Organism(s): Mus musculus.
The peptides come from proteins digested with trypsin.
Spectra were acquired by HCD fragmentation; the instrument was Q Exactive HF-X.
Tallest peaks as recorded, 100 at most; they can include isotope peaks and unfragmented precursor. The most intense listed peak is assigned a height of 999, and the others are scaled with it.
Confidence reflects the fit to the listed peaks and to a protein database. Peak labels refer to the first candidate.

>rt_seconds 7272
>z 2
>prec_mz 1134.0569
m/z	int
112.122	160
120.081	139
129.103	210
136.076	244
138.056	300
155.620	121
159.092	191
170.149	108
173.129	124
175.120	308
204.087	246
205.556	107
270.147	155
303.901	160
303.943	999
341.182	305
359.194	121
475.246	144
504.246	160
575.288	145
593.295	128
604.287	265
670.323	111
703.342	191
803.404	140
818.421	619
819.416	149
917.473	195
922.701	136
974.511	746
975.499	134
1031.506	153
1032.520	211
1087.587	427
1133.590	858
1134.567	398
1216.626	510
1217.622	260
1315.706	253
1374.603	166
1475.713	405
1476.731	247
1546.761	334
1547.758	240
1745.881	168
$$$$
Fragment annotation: Imm-Y (136.076), Imm-W (159.092), a2 (173.129), y1 (175.120), b3-H2O (270.147), b4-H2O (341.182), b4 (359.194), y3 (475.246), b5-H2O (504.246), b6-H2O (575.288), b6 (593.295), y4 (604.287), b7-H2O (703.342), y6 (818.421), y7 (917.473), y8 (974.511), y9 (1087.587), y10 (1216.626), y10 13C (1217.622), y11 (1315.706), y12 (1475.713), y13 (1546.761), y13 13C (1547.758), y15 (1745.881)
Top hit: SLSAYAQAC[Carbamidomethyl]VELGVTLENWR 99%
Chemical formula: C99H155N27O32S
Monoisotopic mass: 2266.1052 Da
Mass error: -2.6 ppm
Backbone bonds with an ion: 14 of 19
Order taken from the database: S1-A4, T15-L16, N18-W19